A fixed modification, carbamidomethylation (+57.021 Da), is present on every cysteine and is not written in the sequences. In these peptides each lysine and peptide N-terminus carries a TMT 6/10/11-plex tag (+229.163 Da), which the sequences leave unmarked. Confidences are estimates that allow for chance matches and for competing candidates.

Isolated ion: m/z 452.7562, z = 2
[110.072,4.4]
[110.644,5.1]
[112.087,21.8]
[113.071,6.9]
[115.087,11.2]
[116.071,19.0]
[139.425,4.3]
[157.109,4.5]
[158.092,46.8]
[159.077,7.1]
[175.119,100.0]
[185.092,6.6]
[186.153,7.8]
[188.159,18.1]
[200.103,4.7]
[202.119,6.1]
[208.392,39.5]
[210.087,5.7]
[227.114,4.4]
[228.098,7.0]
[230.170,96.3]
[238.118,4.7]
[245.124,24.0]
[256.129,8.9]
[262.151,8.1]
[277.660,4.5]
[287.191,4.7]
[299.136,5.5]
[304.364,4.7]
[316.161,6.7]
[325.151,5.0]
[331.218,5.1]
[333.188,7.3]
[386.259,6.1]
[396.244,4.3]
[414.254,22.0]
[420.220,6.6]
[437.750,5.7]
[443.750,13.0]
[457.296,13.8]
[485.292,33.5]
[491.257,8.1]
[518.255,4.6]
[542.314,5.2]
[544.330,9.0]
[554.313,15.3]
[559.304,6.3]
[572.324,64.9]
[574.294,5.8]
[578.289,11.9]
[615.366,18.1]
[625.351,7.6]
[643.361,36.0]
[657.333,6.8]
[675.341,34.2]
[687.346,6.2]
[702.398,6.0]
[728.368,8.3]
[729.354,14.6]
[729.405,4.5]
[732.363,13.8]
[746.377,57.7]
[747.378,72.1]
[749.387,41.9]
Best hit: PSASASR [99%]
Theoretical neutral mass: 903.4977 Da; Error: +0.2 ppm; Intensity explained: 55%; Neutral mass: 903.498 Da; Stretches of unproven order: none
Assignments: imm(R-17) = 112.087, y1-18 = 157.109, y1-17 = 158.092, internal SA = 159.077, y1 = 175.119, intact tag = 230.170, y2-17 = 245.124, y2 = 262.151, y3-17 = 316.161, y3 = 333.188, a2 = 386.259, b2-18 = 396.244, b2 = 414.254, y4 = 420.220, prec-18^2+ = 443.750, a3 = 457.296, b3 = 485.292, y5 = 491.257, a4 = 544.330, b4-18 = 554.313, b4 = 572.324, y6 = 578.289, a5 = 615.366, b5-18 = 625.351, b5 = 643.361

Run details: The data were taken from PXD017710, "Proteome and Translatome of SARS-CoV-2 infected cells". Sample organism: Homo sapiens. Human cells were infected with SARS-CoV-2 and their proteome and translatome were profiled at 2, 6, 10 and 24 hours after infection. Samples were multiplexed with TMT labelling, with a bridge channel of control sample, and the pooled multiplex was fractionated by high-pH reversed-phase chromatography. Conditions of this sample: run type: fraction series; material: cells; fraction: 2. The proteins had been digested by trypsin. Spectra were recorded on Q Exactive HF using HCD fragmentation.